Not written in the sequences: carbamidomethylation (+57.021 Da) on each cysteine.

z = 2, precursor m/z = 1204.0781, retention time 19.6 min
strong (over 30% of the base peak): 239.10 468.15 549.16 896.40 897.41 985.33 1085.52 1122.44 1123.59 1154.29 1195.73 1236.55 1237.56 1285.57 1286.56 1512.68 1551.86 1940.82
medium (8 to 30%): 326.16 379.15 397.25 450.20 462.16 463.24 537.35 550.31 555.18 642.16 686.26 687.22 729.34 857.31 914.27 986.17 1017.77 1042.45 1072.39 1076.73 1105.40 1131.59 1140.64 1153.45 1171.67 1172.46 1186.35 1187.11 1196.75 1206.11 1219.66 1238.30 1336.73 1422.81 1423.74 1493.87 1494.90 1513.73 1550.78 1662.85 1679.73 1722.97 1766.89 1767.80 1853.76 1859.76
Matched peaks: y8 at 896.40; b2 at 239.10; y8+i at 897.41; y10 at 1122.44; y22²⁺ at 1085.52; b5 at 468.15; b14 at 1285.57; b14+i at 1286.56; y5 at 549.16; y11 at 1236.55; b11 at 985.33; b3 at 326.16; b9 at 857.31; b13-H2O or y23²⁺ at 1153.45; b4-H2O at 379.15; y6 at 686.26; b11+i at 986.17; b6 at 555.18; y13+i at 1423.74; y13 at 1422.81; b4 at 397.25; b7 at 642.16; y14 at 1493.87; b5-H2O at 450.20; y4 at 462.16; y15 at 1550.78; b8 at 729.34; b12 at 1072.39; y5+i at 550.31; b10 at 914.27; y10-NH3 at 1105.40
Suggested sequence: THSAASSSQGASVNPEPLHSSLDK [0.99]
Formula: C99H159N31O39
Precursor error: +0.2 ppm
Matched intensity: 51%
Bonds covered: 17 of 23

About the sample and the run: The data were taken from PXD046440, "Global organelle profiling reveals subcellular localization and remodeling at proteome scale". Organisms in this study: Homo sapiens and Human coronavirus OC43. Experimental condition: strain: HEK293; material: cells. enzyme=trypsin. Spectra were recorded on Orbitrap Fusion Lumos using HCD fragmentation. Fragments were measured at unit resolution, so match them within 0.5 m/z.